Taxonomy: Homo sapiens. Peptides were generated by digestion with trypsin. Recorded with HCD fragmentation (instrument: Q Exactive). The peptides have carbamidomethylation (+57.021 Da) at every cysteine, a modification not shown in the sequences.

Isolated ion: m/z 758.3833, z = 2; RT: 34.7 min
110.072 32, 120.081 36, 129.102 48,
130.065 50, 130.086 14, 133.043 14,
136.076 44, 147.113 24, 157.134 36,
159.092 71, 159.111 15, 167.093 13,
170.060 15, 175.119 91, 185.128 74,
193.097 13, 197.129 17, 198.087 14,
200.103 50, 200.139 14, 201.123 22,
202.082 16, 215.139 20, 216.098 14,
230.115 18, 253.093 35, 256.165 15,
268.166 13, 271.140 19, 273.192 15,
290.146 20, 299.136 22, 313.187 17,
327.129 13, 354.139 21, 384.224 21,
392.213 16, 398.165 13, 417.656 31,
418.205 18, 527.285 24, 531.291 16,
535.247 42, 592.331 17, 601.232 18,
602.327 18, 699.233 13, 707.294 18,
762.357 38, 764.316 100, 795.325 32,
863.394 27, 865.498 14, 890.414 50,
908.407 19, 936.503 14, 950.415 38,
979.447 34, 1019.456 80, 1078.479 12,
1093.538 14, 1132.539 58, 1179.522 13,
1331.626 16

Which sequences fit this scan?
LAAQLEQCALQDR (firm, 99%)

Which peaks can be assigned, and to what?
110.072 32 ?, 120.081 36 ?, 129.102 48 ?,
130.065 50 ?, 130.086 14 ?, 133.043 14 imm C(cam),
136.076 44 ?, 147.113 24 ?, 157.134 36 a2,
159.092 71 ?, 159.111 15 ?, 167.093 13 ?,
170.060 15 ?, 175.119 91 y1, 185.128 74 b2,
193.097 13 ?, 197.129 17 ?, 198.087 14 ?,
200.103 50 ?, 200.139 14 ?, 201.123 22 ?,
202.082 16 ?, 215.139 20 ?, 216.098 14 ?,
230.115 18 ?, 253.093 35 ?, 256.165 15 b3,
268.166 13 ?, 271.140 19 AAQ internal, 273.192 15 ?,
290.146 20 y2, 299.136 22 ?, 313.187 17 AQL internal,
327.129 13 ?, 354.139 21 ?, 384.224 21 b4,
392.213 16 ?, 398.165 13 ?, 417.656 31 ?,
418.205 18 y3, 527.285 24 ?, 531.291 16 y4,
535.247 42 ?, 592.331 17 ?, 601.232 18 ?,
602.327 18 y5, 699.233 13 ?, 707.294 18 ?,
762.357 38 y6, 764.316 100 ?, 795.325 32 ?,
863.394 27 ?, 865.498 14 ?, 890.414 50 y7,
908.407 19 ?, 936.503 14 ?, 950.415 38 ?,
979.447 34 ?, 1019.456 80 y8, 1078.479 12 ?,
1093.538 14 ?, 1132.539 58 y9, 1179.522 13 ?,
1331.626 16 y11